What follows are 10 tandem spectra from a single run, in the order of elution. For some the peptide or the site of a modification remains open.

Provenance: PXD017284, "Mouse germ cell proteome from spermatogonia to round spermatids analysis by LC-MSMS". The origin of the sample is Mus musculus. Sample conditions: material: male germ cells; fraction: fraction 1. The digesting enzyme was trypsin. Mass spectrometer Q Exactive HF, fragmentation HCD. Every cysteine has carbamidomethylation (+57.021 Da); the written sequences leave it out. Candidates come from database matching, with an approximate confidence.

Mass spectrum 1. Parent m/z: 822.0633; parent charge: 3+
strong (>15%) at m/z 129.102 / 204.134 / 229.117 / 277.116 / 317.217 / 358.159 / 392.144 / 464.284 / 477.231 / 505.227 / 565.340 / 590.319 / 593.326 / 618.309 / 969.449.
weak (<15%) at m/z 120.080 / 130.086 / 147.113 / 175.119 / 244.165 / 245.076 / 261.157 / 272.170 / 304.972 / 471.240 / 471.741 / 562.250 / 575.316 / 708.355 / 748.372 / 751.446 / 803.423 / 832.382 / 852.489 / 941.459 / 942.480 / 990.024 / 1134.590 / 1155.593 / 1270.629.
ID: unassigned

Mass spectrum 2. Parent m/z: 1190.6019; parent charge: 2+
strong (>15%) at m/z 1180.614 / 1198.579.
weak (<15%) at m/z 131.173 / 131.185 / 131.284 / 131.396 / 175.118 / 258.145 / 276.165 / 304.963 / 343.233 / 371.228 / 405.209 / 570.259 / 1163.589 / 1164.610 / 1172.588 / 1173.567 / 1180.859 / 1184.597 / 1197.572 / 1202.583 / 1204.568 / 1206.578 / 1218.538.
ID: unassigned

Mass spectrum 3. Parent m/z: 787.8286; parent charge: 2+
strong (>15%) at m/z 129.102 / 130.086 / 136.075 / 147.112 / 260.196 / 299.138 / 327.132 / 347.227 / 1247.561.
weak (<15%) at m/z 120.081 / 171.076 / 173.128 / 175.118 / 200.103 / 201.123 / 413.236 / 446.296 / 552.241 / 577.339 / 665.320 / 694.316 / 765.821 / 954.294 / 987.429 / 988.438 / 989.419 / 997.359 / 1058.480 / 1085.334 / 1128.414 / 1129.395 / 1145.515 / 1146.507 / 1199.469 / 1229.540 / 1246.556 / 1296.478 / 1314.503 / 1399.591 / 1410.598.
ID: not identified

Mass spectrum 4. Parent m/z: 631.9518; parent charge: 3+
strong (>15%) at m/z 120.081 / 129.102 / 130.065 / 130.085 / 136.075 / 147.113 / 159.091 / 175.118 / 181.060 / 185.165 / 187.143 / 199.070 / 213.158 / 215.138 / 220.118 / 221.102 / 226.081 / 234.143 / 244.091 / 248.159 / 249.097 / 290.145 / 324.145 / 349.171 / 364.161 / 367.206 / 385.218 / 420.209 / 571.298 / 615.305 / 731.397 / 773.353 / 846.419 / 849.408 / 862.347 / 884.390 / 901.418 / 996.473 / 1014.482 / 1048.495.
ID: ENSPEHWLQSDWHTK
Probability correct: 99%
Other possibilities: n/a
Annotated peaks:
- 226.081: b_2-H2O
- 129.102: y_1-H2O
- 159.091: imm(W)
- 773.353: y_6
- 996.473: y_8-H2O
- 571.298: y_4
- 385.218: y_3
- 147.113: y_1
- 884.390: y_7-NH3
- 901.418: y_7
- 130.085: y_1-NH3
- 244.091: b_2
- 364.161: int. PEH
- 862.347: b_7-H2O
- 248.159: y_2
- 1014.482: y_8
- 367.206: y_3-H2O

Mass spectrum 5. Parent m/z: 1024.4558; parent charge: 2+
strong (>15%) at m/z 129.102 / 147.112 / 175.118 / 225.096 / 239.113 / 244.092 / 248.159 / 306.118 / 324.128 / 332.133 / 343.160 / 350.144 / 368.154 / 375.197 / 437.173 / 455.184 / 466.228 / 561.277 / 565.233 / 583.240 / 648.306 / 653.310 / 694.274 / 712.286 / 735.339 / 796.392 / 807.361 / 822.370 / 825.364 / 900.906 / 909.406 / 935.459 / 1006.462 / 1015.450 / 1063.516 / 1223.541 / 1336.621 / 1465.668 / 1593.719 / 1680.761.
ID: ETHSQELCQLSSSWAER
Probability correct: 99%
Other possibilities: n/a
Annotated peaks:
- 1223.541: y_10
- 1680.761: y_14
- 822.370: y_7
- 1336.621: y_11
- 368.154: b_3
- 175.118: y_1
- 350.144: b_3-H2O
- 1465.668: y_12
- 1015.450: parent-H2O²⁺
- 909.406: y_15²⁺
- 935.459: y_8
- 1593.719: y_13
- 1063.516: y_9
- 712.286: b_6
- 735.339: y_6
- 694.274: b_6-H2O
- 565.233: b_5-H2O
- 437.173: b_4-H2O
- 455.184: b_4
- 225.096: int. HS
- 375.197: y_3
- 825.364: b_7
- 583.240: b_5
- 648.306: y_5
- 561.277: y_4
- 239.113: int. TH
- 900.906: y_15-NH3²⁺
- 807.361: b_7-H2O

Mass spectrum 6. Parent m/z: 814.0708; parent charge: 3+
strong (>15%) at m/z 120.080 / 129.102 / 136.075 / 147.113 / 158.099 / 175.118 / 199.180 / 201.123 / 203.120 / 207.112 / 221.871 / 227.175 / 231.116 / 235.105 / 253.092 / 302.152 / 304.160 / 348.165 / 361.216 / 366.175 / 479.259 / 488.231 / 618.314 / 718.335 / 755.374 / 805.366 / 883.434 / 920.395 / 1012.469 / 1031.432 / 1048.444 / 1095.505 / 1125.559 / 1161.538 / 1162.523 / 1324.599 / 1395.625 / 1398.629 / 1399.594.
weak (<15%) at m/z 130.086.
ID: HDLLSSYKEELLEQHQESVR
Probability correct: 99%
Other possibilities: n/a
Annotated peaks:
- 253.092: b_2
- 175.118: y_1
- 136.075: imm(Y)
- 1012.469: y_8
- 366.175: b_3
- 1125.559: y_9
- 755.374: y_6
- 883.434: y_7
- 618.314: y_5
- 348.165: b_3-H2O
- 479.259: b_4
- 361.216: y_3

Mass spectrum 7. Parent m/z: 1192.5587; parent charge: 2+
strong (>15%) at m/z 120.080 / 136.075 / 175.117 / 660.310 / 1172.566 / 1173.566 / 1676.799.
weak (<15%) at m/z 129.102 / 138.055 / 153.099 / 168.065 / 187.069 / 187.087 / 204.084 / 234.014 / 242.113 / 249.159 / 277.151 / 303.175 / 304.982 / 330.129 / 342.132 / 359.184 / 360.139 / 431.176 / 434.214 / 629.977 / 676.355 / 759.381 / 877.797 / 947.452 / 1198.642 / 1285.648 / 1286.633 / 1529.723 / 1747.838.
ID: unidentified

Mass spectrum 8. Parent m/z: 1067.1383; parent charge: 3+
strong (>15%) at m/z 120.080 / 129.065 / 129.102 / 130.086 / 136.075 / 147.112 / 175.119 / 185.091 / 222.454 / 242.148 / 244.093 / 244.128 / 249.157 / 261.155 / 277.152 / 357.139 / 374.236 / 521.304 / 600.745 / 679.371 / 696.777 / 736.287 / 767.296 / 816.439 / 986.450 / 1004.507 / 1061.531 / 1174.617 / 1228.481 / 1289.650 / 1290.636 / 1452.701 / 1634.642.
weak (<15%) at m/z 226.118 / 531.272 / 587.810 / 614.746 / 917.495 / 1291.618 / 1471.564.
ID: GADPSGDSEGHEQGFYLYDLGSTHGTFLNK
Probability correct: 99%
Other possibilities: n/a
Annotated peaks:
- 1061.531: y_10
- 136.075: imm(Y)
- 261.155: y_2
- 1289.650: y_12
- 129.102: y_1-H2O
- 679.371: y_6
- 1452.701: y_13
- 129.065: b_2
- 1174.617: y_11
- 357.139: int. DPSG
- 120.080: imm(F)
- 147.112: y_1
- 244.093: b_3
- 816.439: y_7
- 185.091: int. PS
- 1004.507: y_9
- 130.086: y_1-NH3
- 521.304: y_4
- 277.152: int. YL
- 374.236: y_3
- 244.128: y_2-NH3
- 736.287: b_15²⁺
- 249.157: int. YL-CO
- 1634.642: b_16
- 917.495: y_8
- 531.272: y_10²⁺
- 587.810: y_11²⁺
- 1291.618: y_23-H2O²⁺
- 1471.564: b_15

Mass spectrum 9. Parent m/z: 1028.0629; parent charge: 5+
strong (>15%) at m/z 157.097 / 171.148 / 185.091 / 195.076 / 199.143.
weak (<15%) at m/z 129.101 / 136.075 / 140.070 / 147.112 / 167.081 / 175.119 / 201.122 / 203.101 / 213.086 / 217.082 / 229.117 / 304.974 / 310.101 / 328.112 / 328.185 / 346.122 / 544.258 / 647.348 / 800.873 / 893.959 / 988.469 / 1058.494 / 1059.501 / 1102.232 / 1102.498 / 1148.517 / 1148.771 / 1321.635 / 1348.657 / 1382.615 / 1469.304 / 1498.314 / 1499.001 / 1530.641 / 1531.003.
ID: unassigned

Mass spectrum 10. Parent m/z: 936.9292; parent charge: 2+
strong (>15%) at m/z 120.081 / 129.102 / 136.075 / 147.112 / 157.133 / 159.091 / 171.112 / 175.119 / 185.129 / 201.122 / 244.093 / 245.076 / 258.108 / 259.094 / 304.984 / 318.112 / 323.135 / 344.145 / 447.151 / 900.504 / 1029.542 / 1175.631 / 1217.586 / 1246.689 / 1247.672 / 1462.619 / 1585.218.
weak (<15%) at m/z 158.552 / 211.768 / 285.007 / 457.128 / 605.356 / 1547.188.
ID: no confident match